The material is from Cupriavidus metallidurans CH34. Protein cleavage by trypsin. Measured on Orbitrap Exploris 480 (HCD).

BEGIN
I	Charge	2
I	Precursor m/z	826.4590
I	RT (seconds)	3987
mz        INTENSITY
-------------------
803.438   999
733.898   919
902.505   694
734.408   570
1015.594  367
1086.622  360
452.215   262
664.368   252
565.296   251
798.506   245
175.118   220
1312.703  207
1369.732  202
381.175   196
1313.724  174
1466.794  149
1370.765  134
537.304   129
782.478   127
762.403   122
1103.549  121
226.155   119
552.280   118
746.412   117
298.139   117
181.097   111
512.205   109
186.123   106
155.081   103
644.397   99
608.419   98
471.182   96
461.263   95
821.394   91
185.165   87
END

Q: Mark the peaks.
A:
m/z 175.118: y1
m/z 746.412: y8
m/z 803.438: y9
m/z 902.505: y10
m/z 1015.594: y11
m/z 1086.622: y12
m/z 1312.703: y14
m/z 1369.732: y15
m/z 1466.794: y16
m/z 733.898: y16²⁺
m/z 186.123: b2
m/z 155.081: internal PG
m/z 226.155: internal KP
m/z 298.139: internal PEA
m/z 381.175: internal PGPE
m/z 452.215: internal PGPEA
m/z 565.296: internal PGPEAL

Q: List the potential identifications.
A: GKPGPEALVGTATAGGLR
Confidence in the match: high, 99%

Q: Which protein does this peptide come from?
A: Phospholipid-binding protein (ybhB, Q1LRC1), residues 111 to 128.

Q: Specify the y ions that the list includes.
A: y1, y8, y9, y10, y11, y12, y14, y15 and y16.